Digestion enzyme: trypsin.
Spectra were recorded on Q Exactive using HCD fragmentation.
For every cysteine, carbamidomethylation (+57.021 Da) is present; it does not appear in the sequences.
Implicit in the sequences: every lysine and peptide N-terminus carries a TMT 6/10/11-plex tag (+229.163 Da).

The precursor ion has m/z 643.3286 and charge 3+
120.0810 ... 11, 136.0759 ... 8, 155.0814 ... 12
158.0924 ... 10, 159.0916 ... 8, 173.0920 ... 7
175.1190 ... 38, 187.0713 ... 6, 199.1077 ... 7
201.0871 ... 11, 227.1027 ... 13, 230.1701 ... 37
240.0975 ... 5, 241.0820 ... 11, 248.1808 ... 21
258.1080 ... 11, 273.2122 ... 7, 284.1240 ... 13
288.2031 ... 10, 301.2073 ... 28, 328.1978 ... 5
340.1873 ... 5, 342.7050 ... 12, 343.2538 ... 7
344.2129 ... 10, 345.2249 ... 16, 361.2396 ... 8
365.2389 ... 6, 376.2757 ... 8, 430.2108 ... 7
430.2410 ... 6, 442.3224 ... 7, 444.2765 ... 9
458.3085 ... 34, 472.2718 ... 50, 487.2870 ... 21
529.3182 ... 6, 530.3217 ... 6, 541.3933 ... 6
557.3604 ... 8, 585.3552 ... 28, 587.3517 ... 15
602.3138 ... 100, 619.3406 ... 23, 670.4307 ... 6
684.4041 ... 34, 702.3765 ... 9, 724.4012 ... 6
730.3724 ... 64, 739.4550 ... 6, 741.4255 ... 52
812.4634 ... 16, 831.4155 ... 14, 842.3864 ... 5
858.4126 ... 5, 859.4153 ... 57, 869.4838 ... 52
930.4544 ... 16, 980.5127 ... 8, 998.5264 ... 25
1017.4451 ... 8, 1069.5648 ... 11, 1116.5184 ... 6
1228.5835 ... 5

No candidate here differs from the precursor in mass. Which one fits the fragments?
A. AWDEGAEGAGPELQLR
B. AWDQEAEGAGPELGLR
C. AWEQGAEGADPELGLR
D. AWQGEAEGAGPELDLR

Answer B: AWDQEAEGAGPELGLR.

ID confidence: 99%
What each peak is: 155.08 internal GP | 158.09 y1-NH3 | 159.09 imm W | 173.09 internal EA-CO | 175.12 y1 | 187.07 internal EG | 199.11 internal PE-CO | 201.09 internal EA | 227.10 internal PE | 230.17 whole tag | 240.10 internal QE-H2O | 258.11 internal QE | 273.21 a1 | 284.12 internal GPE | 288.20 y2 | 301.21 b1 | 328.20 y3-NH3 | 340.19 internal PEL | 342.71 y6^2 | 345.22 y3 | 458.31 y4 | 487.29 b2 | 587.35 y5 | 602.31 b3 | 684.40 y6 | 702.38 a4 | 724.40 y7-NH3 | 730.37 b4 | 741.43 y7 | 812.46 y8 | 831.42 a5 | 842.39 b5-NH3 | 859.42 b5 | 869.48 y9 | 930.45 b6 | 980.51 y10-H2O | 998.53 y10 | 1069.56 y11 | 1116.52 b8